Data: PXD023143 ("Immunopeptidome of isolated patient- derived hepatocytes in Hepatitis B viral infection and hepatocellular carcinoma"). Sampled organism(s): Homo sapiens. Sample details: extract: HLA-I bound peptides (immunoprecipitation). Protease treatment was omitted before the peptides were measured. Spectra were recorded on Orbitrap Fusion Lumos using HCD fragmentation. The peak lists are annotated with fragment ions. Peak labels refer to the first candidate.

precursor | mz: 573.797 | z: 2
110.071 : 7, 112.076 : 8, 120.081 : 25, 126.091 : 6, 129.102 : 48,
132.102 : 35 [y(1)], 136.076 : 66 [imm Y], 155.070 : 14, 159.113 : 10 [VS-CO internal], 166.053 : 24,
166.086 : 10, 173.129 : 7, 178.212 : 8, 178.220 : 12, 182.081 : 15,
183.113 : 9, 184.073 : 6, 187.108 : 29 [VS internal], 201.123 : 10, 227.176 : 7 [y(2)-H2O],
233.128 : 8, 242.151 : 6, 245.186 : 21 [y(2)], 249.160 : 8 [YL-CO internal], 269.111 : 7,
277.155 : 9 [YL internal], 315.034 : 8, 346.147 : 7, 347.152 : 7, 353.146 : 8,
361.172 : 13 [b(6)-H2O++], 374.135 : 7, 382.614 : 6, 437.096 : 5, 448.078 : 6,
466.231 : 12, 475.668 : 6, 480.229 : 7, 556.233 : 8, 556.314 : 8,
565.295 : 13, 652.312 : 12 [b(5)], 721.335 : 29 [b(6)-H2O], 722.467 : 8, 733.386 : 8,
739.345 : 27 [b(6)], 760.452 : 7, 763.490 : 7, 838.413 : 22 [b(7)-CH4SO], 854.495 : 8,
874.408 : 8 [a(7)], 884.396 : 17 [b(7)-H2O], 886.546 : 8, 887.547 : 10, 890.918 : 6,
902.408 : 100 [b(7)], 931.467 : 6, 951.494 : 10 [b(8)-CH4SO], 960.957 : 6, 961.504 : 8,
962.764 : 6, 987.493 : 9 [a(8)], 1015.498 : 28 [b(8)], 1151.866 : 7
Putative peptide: KYNM(ox)VSYLL (99%)
Modified residues: oxidation on M4
Theoretical neutral mass: 1145.5791 Da
Matched intensity: 52%
Bonds covered: 4 of 8
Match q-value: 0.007
Protein: Glycerol-3-phosphate acyltransferase 3 (GPAT3, Q53EU6)
Species: Homo sapiens
Stretches of unproven order: K1-V5